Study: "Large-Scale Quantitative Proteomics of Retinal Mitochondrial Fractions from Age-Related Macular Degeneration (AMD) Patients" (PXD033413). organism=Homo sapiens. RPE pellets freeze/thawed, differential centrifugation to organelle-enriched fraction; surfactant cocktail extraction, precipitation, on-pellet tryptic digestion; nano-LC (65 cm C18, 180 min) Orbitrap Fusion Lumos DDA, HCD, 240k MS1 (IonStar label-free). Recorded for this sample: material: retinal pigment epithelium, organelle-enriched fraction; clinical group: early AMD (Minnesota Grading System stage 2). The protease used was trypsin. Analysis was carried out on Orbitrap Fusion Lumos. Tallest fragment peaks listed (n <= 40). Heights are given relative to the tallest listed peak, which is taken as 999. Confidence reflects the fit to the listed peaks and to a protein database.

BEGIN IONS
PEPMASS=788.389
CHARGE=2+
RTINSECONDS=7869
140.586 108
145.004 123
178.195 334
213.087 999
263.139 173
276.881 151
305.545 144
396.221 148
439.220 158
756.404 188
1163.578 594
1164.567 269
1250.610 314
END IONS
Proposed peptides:
  PDISPYFGLFYEK (prob. 90%)
PTMs: none | Molecular formula: C78H106N14O21 | Explained intensity: 61% | Bond coverage: 5 of 12 | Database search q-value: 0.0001 | Stretches of unproven order: P1-D2, P5-F7, G8-F10, Y11-K13
Assigned peaks: y3 439.220; y6 756.404; y9 1163.578; y10 1250.610; b2 213.087